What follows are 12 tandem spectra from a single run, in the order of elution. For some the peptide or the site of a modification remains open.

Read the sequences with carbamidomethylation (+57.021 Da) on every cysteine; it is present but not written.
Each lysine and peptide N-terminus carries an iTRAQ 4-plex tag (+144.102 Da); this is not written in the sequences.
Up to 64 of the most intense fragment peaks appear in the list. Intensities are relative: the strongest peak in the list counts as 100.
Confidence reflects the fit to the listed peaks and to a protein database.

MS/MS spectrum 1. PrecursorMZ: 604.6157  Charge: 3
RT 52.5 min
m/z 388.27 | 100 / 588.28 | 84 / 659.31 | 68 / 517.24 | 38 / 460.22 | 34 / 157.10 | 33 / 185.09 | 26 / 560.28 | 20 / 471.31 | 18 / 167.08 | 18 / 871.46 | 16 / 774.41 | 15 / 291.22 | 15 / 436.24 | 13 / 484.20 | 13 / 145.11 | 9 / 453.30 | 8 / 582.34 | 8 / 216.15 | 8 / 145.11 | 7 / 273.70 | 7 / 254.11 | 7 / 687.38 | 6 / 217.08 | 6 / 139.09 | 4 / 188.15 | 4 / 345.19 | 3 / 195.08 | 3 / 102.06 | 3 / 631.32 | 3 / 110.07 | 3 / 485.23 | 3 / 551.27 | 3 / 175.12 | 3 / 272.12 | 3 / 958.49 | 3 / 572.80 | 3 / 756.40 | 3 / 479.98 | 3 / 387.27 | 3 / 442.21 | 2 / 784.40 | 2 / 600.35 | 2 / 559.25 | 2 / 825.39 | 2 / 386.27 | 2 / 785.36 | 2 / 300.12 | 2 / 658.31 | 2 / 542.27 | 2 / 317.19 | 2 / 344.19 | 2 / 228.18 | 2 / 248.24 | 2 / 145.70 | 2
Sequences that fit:
* AEDGAAPSPSSET(ph)PK	0.98
Share of listed intensity explained: 87% | Protein's organism: Mus musculus | Order not shown by the fragments: P7-S8, P9-S10, S11-T13
Fragment annotation: 291.22 (y1 +K) | 388.27 (y2 +P) | 785.36 (y5 +SET(ph)) | 485.23 (y7++ +PS) | 216.15 (b1 +A) | 345.19 (b2 +E) | 460.22 (b3 +D) | 517.24 (b4 +G) | 588.28 (b5 +A) | 659.31 (b6 +A) | 471.31 (y3-H3PO4) | 551.27 (y3-H2O) | 600.35 (y4-H3PO4) | 687.38 (y5-H3PO4) | 344.19 (y5-H3PO4++) | 774.41 (y6-H3PO4) | 871.46 (y7-H3PO4) | 436.24 (y7-H3PO4++) | 958.49 (y8-H3PO4) | 442.21 (b3-H2O) | 825.39 (b8-H2O) | 188.15 (a1) | 317.19 (a2) | 560.28 (a5) | 631.32 (a6) | 157.10 (internal-PS-CO) | 167.08 (internal-PS-H2O) | 185.09 (internal-PS) | 217.08 (internal-SE) | 254.11 (internal-SPS-H2O) | 272.12 (internal-SPS) | 102.06 (imm. E) | 145.11 (intact tag)

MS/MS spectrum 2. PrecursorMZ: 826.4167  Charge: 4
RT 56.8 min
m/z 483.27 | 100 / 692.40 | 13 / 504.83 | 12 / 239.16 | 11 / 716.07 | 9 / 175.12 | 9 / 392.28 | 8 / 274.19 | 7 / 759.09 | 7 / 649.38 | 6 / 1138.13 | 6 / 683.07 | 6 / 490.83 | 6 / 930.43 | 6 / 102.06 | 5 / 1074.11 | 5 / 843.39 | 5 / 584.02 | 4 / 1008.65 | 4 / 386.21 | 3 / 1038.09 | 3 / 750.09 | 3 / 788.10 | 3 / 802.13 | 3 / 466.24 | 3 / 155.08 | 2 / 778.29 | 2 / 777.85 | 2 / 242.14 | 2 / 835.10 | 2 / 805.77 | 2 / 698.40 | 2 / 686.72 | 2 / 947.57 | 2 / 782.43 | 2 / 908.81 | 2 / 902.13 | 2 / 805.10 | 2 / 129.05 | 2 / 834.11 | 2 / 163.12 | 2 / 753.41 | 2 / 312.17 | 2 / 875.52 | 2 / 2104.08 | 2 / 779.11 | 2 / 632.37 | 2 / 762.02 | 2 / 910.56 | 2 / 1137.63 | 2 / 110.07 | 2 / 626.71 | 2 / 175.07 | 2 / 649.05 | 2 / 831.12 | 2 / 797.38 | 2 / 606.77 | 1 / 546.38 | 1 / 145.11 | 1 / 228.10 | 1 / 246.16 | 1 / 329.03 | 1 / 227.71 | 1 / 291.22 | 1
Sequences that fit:
* RLPKPQPQNKEAGS(ph)EAESSSADPGPGR	0.90
Share of listed intensity explained: 55% | Protein's organism: Mus musculus | Order not shown by the fragments: R1-K4, P5-Q6, P7-E17, S19-D22, G24-G26
Fragment annotation: 175.12 (y1 +R) | 386.21 (y4 +GPG) | 483.27 (y5 +P) | 242.14 (y5++) | 843.39 (y9) | 930.43 (y10 +S) | 392.28 (b4++) | 1008.65 (b6 +PQ) | 504.83 (b6++) | 312.17 (y3-NH3) | 466.24 (y5-NH3) | 1038.09 (b15-H3PO4++) | 1138.13 (b17-H3PO4++) | 155.08 (internal-PG) | 175.07 (internal-SS) | 102.06 (imm. E) | 145.11 (intact tag)

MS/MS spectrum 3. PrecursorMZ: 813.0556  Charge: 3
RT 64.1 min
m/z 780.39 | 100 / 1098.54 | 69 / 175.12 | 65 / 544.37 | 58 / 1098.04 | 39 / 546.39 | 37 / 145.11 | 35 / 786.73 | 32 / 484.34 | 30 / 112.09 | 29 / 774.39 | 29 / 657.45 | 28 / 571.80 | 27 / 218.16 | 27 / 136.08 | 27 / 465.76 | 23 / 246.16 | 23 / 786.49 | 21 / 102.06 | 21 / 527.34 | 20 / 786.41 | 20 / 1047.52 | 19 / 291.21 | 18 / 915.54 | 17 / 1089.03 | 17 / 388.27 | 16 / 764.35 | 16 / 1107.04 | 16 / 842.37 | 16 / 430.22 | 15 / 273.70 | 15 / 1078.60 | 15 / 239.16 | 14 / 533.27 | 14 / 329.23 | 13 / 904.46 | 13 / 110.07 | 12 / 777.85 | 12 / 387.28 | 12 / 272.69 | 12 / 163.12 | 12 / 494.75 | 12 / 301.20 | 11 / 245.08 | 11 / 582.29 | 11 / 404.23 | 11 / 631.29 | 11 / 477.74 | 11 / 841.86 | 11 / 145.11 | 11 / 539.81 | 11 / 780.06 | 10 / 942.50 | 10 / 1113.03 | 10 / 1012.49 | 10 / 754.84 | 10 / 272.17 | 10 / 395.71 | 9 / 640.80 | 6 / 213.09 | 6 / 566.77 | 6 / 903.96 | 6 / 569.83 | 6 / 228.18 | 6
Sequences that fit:
* TASETRS(ph)EGSEYEEIPKR	0.95
Share of listed intensity explained: 51% | Protein's organism: Mus musculus | Order not shown by the fragments: A2-S3, T5-R6, S7-E11, P16-K17
Fragment annotation: 175.12 (y1 +R) | 544.37 (y3 +PK) | 272.69 (y3++) | 657.45 (y4 +I) | 329.23 (y4++) | 786.49 (y5 +E) | 915.54 (y6 +E) | 1078.60 (y7 +Y) | 539.81 (y7++) | 246.16 (b1 +T) | 404.23 (b3 +AS) | 533.27 (b4 +E) | 395.71 (b6++ +TR) | 527.34 (y3-NH3) | 903.96 (y14-H3PO4++) | 1047.52 (y17-H3PO4++) | 430.22 (b7-H3PO4++) | 494.75 (b8-H3PO4++) | 566.77 (b10-H3PO4++) | 631.29 (b11-H3PO4++) | 841.86 (b14-H3PO4++) | 218.16 (a1) | 780.39 (precursor-H3PO4+++) | 102.06 (imm. E) | 112.09 (imm. R-NH3) | 136.08 (imm. Y) | 145.11 (intact tag) | 842.37 (b14-H3PO4++ 13C)

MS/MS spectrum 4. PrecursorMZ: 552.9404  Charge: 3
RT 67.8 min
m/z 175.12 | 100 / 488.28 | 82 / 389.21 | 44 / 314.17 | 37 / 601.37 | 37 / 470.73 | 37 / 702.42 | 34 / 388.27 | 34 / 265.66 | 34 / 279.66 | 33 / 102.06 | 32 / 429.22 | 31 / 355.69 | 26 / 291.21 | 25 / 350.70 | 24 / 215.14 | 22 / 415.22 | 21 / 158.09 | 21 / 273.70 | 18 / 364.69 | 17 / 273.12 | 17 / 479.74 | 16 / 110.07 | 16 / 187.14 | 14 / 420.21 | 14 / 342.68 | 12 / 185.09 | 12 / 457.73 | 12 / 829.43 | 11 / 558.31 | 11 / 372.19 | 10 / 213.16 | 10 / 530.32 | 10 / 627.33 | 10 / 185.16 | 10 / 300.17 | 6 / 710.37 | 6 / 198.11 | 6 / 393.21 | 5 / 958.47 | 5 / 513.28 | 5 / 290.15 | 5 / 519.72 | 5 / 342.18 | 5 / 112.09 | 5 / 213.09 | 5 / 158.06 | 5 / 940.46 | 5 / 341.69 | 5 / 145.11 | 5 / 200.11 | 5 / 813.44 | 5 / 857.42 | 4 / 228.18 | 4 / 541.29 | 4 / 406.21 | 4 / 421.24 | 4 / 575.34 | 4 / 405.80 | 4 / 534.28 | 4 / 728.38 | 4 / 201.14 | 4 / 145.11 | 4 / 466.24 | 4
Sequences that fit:
* RQES(ph)TETLVVDR	0.95
Share of listed intensity explained: 61% | Protein's organism: Mus musculus | Order not shown by the fragments: R1-Q2, S4-E6
Fragment annotation: 175.12 (y1 +R) | 290.15 (y2 +D) | 389.21 (y3 +V) | 488.28 (y4 +V) | 601.37 (y5 +L) | 702.42 (y6 +T) | 215.14 (b2++ +RQ) | 558.31 (b3 +E) | 279.66 (b3++) | 158.09 (y1-NH3) | 273.12 (y2-NH3) | 372.19 (y3-NH3) | 813.44 (y7-H2O) | 541.29 (b3-NH3) | 627.33 (b4-H3PO4) | 314.17 (b4-H3PO4++) | 728.38 (b5-H3PO4) | 364.69 (b5-H3PO4++) | 857.42 (b6-H3PO4) | 429.22 (b6-H3PO4++) | 958.47 (b7-H3PO4) | 479.74 (b7-H3PO4++) | 519.72 (b7-H2O++) | 530.32 (a3) | 185.16 (internal-LV-CO) | 213.16 (internal-LV) | 102.06 (imm. E) | 112.09 (imm. R-NH3) | 145.11 (intact tag)

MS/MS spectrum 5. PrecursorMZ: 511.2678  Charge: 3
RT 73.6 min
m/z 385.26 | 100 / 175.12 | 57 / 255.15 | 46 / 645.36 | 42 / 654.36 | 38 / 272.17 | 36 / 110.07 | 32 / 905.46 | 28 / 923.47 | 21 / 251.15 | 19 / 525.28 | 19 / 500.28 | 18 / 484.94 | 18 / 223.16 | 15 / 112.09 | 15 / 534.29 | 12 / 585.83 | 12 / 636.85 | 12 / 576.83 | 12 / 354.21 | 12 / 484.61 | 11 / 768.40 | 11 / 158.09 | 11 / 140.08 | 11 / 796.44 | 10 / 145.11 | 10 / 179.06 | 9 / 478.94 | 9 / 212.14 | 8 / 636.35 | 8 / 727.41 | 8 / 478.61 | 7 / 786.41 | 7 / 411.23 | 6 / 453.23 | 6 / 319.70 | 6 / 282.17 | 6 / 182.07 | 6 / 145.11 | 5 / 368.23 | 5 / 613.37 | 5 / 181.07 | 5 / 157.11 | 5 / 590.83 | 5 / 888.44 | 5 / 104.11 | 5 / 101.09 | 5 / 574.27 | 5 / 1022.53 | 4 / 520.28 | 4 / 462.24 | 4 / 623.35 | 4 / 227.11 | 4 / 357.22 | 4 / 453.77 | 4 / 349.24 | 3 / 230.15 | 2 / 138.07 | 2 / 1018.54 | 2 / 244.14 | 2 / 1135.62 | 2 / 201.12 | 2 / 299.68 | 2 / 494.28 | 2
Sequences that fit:
* HLSRS(ph)NIDIPR	0.95
Share of listed intensity explained: 56% | Protein's organism: Mus musculus | Order not shown by the fragments: L2-R4
Fragment annotation: 175.12 (y1 +R) | 272.17 (y2 +P) | 385.26 (y3 +I) | 500.28 (y4 +D) | 613.37 (y5 +I) | 727.41 (y6 +N) | 282.17 (b1 +H) | 319.70 (b4++ +LSR) | 574.27 (b8++) | 157.11 (y1-H2O) | 158.09 (y1-NH3) | 255.15 (y2-NH3) | 368.23 (y3-NH3) | 796.44 (y7-H3PO4) | 520.28 (y9-H3PO4++) | 576.83 (y10-H3PO4++) | 354.21 (b5-H3PO4++) | 411.23 (b6-H3PO4++) | 525.28 (b8-H3PO4++) | 478.61 (precursor-H3PO4+++) | 201.12 (internal-LS) | 244.14 (internal-SR) | 357.22 (internal-LSR) | 110.07 (imm. H) | 112.09 (imm. R-NH3) | 145.11 (intact tag) | 478.94 (precursor-H3PO4+++ 13C)

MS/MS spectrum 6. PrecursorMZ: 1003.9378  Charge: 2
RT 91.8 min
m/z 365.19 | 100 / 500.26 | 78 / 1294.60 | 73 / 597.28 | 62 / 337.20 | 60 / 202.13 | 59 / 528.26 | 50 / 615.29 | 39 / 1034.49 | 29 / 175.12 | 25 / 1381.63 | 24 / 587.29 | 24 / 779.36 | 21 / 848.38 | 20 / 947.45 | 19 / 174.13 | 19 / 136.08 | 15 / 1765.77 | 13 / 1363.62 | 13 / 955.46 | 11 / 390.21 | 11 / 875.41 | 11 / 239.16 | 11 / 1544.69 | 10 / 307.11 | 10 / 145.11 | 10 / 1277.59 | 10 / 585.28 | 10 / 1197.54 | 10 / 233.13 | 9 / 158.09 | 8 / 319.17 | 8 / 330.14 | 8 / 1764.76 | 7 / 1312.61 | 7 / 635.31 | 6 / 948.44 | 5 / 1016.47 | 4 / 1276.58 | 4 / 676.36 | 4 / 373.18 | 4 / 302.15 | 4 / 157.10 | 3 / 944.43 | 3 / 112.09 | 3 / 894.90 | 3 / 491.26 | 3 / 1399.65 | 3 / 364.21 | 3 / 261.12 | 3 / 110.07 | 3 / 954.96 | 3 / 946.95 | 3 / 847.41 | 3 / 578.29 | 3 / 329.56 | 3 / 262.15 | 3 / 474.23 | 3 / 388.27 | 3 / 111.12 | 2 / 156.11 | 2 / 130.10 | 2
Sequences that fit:
* GYYSPYSVS(ph)GSGSTAGSR	0.95
Share of listed intensity explained: 85% | Protein's organism: Mus musculus | Order not shown by the fragments: P5-Y6, S7-S9, G10-S11
Fragment annotation: 175.12 (y1 +R) | 262.15 (y2 +S) | 319.17 (y3 +G) | 390.21 (y4 +A) | 491.26 (y5 +T) | 578.29 (y6 +S) | 635.31 (y7 +G) | 779.36 (y9 +GS) | 202.13 (b1 +G) | 365.19 (b2 +Y) | 528.26 (b3 +Y) | 615.29 (b4 +S) | 875.41 (b6 +PY) | 158.09 (y1-NH3) | 302.15 (y3-NH3) | 373.18 (y4-NH3) | 474.23 (y5-NH3) | 848.38 (y10-H3PO4) | 947.45 (y11-H3PO4) | 1034.49 (y12-H3PO4) | 1197.54 (y13-H3PO4) | 1294.60 (y14-H3PO4) | 1381.63 (y15-H3PO4) | 1544.69 (y16-H3PO4) | 597.28 (b4-H2O) | 944.43 (b7-H2O) | 174.13 (a1) | 337.20 (a2) | 500.26 (a3) | 587.29 (a4) | 847.41 (a6) | 233.13 (internal-PY-CO) | 261.12 (internal-PY) | 112.09 (imm. R-NH3) | 136.08 (imm. Y) | 145.11 (intact tag)

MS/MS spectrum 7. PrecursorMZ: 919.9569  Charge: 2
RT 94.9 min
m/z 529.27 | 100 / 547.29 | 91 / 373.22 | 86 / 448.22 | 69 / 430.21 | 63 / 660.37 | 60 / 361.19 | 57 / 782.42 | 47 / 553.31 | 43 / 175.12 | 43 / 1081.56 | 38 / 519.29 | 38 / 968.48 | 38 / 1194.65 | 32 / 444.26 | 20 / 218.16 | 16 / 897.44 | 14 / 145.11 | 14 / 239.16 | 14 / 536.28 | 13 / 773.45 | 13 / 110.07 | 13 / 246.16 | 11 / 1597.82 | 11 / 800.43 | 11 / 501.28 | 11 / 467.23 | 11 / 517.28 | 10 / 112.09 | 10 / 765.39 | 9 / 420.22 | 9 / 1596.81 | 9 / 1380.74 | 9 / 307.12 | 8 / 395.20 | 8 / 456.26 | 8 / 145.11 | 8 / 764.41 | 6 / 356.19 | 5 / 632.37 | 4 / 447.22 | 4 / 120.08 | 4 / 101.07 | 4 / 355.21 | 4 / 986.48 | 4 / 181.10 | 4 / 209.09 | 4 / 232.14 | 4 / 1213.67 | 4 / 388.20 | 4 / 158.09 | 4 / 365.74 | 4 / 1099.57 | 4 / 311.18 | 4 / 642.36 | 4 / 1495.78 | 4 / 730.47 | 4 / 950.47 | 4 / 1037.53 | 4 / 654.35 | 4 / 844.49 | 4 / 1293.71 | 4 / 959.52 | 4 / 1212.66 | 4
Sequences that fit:
* TDSVIIADQTPT(ph)PTR	0.98
Share of listed intensity explained: 81% | Order not shown by the fragments: Q9-T12, P13-T14
Fragment annotation: 175.12 (y1 +R) | 373.22 (y3 +PT) | 246.16 (b1 +T) | 361.19 (b2 +D) | 448.22 (b3 +S) | 547.29 (b4 +V) | 660.37 (b5 +I) | 773.45 (b6 +I) | 844.49 (b7 +A) | 959.52 (b8 +D) | 158.09 (y1-NH3) | 355.21 (y3-H2O) | 356.19 (y3-NH3) | 456.26 (y4-H3PO4) | 553.31 (y5-H3PO4) | 654.35 (y6-H3PO4) | 782.42 (y7-H3PO4) | 897.44 (y8-H3PO4) | 968.48 (y9-H3PO4) | 1081.56 (y10-H3PO4) | 1194.65 (y11-H3PO4) | 1293.71 (y12-H3PO4) | 1380.74 (y13-H3PO4) | 1495.78 (y14-H3PO4) | 430.21 (b3-H2O) | 529.27 (b4-H2O) | 642.36 (b5-H2O) | 218.16 (a1) | 420.22 (a3) | 519.29 (a4) | 632.37 (a5) | 101.07 (imm. Q) | 112.09 (imm. R-NH3) | 145.11 (intact tag)

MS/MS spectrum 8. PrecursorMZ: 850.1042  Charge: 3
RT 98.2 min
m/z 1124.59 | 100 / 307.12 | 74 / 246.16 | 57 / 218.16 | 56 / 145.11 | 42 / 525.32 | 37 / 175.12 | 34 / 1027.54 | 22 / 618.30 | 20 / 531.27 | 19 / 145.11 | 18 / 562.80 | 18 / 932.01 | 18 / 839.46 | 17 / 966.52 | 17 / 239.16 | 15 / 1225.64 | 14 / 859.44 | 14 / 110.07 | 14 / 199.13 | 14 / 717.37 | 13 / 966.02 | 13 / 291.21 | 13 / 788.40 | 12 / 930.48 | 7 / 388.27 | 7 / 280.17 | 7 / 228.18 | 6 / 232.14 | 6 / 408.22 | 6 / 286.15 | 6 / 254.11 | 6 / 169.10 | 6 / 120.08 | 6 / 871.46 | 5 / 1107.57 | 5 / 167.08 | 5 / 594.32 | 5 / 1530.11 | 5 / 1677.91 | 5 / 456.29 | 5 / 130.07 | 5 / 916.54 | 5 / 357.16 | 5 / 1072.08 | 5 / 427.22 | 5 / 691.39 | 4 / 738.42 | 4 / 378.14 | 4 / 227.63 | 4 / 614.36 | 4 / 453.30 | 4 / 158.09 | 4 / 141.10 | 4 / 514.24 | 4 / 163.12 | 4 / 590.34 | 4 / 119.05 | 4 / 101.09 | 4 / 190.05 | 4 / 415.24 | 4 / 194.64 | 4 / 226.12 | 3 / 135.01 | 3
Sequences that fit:
* TPLS(ph)PSPM(ox)KTPPAAAVSPMQR	0.80
* TPLSPS(ph)PM(ox)KTPPAAAVSPMQR	0.15
The doubt is over which residue is modified.
Protein's organism: Mus musculus
Fragment annotation under the best match: 175.12 (y1 +R) | 531.27 (y4 +PMQ) | 618.30 (y5 +S) | 717.37 (y6 +V) | 788.40 (y7 +A) | 859.44 (y8 +A) | 930.48 (y9 +A) | 1027.54 (y10 +P) | 1124.59 (y11 +P) | 562.80 (y11++) | 1225.64 (y12 +T) | 871.46 (y15++ +PM(ox)K) | 246.16 (b1 +T) | 456.29 (b3 +PL) | 158.09 (y1-NH3) | 286.15 (y2-NH3) | 514.24 (y4-NH3) | 1107.57 (y11-NH3) | 1677.91 (y15-CH4SO) | 839.46 (y15-CH4SO++) | 525.32 (b4-H3PO4) | 218.16 (a1) | 141.10 (internal-PA-CO) | 169.10 (internal-PA) | 357.16 (internal-PMQ) | 378.14 (internal-PLS(ph)) | 408.22 (internal-PPAAA) | 145.11 (intact tag)

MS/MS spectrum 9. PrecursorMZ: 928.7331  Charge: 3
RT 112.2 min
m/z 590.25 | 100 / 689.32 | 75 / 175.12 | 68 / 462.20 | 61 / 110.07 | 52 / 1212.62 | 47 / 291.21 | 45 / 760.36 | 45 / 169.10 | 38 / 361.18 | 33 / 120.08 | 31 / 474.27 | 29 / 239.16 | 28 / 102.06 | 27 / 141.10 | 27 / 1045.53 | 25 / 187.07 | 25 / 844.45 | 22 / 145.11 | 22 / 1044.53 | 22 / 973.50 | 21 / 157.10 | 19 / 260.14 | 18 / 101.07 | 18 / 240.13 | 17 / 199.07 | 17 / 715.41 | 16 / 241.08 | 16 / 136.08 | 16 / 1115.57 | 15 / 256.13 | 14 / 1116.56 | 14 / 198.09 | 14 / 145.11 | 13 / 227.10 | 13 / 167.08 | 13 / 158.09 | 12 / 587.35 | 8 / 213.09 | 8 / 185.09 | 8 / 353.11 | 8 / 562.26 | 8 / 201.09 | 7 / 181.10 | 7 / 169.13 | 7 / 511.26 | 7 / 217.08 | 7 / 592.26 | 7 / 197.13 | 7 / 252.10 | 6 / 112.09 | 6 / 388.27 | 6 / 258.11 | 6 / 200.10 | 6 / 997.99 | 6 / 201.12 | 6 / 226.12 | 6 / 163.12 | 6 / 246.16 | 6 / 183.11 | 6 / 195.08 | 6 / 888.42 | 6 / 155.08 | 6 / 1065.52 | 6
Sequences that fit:
* DSDQVAQSDGEES(ph)PAAEEQLLGER	0.50
* DSDQVAQS(ph)DGEESPAAEEQLLGER	0.45
The doubt is over which residue is modified.
Protein's organism: Mus musculus
Fragment annotation under the best match: 175.12 (y1 +R) | 361.18 (y3 +GE) | 181.10 (y3++) | 474.27 (y4 +L) | 587.35 (y5 +L) | 715.41 (y6 +Q) | 844.45 (y7 +E) | 973.50 (y8 +E) | 1044.53 (y9 +A) | 1115.57 (y10 +A) | 1212.62 (y11 +P) | 260.14 (b1 +D) | 462.20 (b3 +SD) | 590.25 (b4 +Q) | 689.32 (b5 +V) | 760.36 (b6 +A) | 888.42 (b7 +Q) | 158.09 (y1-NH3) | 562.26 (a4) | 141.10 (internal-PA-CO) | 169.10 (internal-PA) | 187.07 (internal-GE) | 200.10 (internal-AQ) | 201.09 (internal-AE) | 240.13 (internal-PAA) | 258.11 (internal-EQ) | 101.07 (imm. Q) | 102.06 (imm. E) | 112.09 (imm. R-NH3) | 145.11 (intact tag) | 1045.53 (y9 13C)

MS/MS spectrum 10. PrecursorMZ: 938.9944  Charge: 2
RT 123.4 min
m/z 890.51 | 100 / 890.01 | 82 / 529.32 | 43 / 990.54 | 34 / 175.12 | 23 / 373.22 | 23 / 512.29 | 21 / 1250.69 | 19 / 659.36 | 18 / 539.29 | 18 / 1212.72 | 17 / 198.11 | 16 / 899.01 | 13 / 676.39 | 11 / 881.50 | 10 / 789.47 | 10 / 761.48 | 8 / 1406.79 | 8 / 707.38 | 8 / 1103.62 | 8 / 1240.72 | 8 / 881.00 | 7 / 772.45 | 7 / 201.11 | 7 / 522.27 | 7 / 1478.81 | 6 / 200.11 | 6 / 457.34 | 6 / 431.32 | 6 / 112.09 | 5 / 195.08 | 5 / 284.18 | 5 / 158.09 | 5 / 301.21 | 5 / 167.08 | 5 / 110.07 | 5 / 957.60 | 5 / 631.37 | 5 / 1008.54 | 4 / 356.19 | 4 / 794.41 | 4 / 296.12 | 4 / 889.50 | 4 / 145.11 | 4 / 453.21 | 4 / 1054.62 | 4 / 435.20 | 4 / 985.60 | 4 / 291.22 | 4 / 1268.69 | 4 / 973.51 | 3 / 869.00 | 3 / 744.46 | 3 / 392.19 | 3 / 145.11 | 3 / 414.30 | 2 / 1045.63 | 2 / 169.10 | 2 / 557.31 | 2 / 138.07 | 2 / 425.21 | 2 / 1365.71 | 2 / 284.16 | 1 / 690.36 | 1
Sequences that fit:
* RIDFIPVSPAPS(ph)PTR	0.99
Share of listed intensity explained: 78% | Protein's organism: Mus musculus | Order not shown by the fragments: P6-V7, S8-A10, P11-S12, P13-T14
Fragment annotation: 175.12 (y1 +R) | 373.22 (y3 +PT) | 301.21 (b1 +R) | 414.30 (b2 +I) | 529.32 (b3 +D) | 676.39 (b4 +F) | 789.47 (b5 +I) | 985.60 (b7 +PV) | 1240.72 (b10 +SPA) | 158.09 (y1-NH3) | 356.19 (y3-NH3) | 539.29 (y5-H3PO4) | 707.38 (y7-H3PO4) | 794.41 (y8-H3PO4) | 990.54 (y10-H3PO4) | 1103.62 (y11-H3PO4) | 1250.69 (y12-H3PO4) | 1365.71 (y13-H3PO4) | 1478.81 (y14-H3PO4) | 512.29 (b3-NH3) | 659.36 (b4-NH3) | 772.45 (b5-NH3) | 1054.62 (b8-H2O) | 1406.79 (b12-H3PO4) | 761.48 (a5) | 957.60 (a7) | 1212.72 (a10) | 890.01 (precursor-H3PO4++) | 169.10 (internal-PA) | 284.16 (internal-PVS) | 112.09 (imm. R-NH3) | 145.11 (intact tag) | 890.51 (precursor-H3PO4++ 13C)

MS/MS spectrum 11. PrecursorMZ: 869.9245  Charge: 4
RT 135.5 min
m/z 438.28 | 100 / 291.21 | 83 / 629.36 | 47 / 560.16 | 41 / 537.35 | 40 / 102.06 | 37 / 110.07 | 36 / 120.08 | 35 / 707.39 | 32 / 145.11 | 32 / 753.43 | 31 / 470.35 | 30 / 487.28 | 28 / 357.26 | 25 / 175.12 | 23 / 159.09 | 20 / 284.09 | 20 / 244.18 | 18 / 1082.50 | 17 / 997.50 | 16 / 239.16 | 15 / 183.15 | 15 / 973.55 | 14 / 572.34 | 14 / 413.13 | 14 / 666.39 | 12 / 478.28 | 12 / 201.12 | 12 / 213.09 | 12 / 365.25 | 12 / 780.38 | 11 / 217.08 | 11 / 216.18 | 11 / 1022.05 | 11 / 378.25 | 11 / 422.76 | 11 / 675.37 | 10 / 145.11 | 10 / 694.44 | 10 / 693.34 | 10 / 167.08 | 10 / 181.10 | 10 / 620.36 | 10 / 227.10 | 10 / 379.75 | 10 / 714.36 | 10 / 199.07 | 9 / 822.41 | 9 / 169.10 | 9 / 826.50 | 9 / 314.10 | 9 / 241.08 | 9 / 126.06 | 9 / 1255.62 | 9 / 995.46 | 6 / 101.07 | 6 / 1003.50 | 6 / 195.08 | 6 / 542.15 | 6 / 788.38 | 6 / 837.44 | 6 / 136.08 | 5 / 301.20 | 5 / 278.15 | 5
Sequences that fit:
* VLLHSPGRPSS(ph)PRFS(ph)SLDLEEDSEVFK	0.40
* VLLHSPGRPSS(ph)PRFSS(ph)LDLEEDSEVFK	0.35
The doubt is over which residue is modified.
Fragment annotation under the best match: 291.21 (y1 +K) | 438.28 (y2 +F) | 537.35 (y3 +V) | 666.39 (y4 +E) | 753.43 (y5 +S) | 997.50 (y7 +ED) | 244.18 (b1 +V) | 357.26 (b2 +L) | 470.35 (b3 +L) | 694.44 (b5 +HS) | 629.36 (b11-H3PO4++) | 216.18 (a1) | 199.07 (internal-SE-H2O) | 201.12 (internal-SL) | 217.08 (internal-SE) | 102.06 (imm. E) | 110.07 (imm. H) | 120.08 (imm. F) | 145.11 (intact tag)

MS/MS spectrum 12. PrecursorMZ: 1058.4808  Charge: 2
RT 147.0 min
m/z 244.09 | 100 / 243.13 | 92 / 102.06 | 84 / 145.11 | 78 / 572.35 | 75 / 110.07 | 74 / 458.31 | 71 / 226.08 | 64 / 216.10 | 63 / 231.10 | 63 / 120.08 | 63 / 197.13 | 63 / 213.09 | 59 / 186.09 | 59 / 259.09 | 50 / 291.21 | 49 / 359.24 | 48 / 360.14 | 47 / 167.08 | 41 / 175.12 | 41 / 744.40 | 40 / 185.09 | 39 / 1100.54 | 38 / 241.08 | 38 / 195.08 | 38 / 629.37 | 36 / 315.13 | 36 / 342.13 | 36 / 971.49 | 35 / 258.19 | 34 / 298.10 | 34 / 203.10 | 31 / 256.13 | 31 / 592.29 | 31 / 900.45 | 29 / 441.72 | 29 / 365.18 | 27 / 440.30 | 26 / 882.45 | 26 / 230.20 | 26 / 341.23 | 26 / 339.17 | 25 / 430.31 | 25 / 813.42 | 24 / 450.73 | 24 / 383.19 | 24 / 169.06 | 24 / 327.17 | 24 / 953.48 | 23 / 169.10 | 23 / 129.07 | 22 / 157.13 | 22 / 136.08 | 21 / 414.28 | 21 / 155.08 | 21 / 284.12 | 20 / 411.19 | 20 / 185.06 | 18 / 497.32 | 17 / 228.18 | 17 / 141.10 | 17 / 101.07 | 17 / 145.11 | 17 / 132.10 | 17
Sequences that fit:
* ITVNGDS(ph)SAETEELANEI	0.80
* ITVNGDSS(ph)AETEELANEI	0.20
The doubt is over which residue is modified.
Protein's organism: Mus musculus
Fragment annotation under the best match: 132.10 (y1 +I) | 258.19 (b1 +I) | 359.24 (b2 +T) | 458.31 (b3 +V) | 572.35 (b4 +N) | 629.37 (b5 +G) | 744.40 (b6 +D) | 243.13 (y2-H2O) | 341.23 (b2-H2O) | 440.30 (b3-H2O) | 813.42 (b7-H3PO4) | 900.45 (b8-H3PO4) | 971.49 (b9-H3PO4) | 1100.54 (b10-H3PO4) | 230.20 (a1) | 430.31 (a3) | 315.13 (internal-ANE) | 342.13 (internal-ETE-H2O) | 360.14 (internal-ETE) | 102.06 (imm. E) | 145.11 (intact tag)

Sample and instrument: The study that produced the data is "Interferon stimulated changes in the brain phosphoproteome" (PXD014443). Taxon: Mus musculus. Proteolysis: trypsin. The instrument in this experiment was Q Exactive.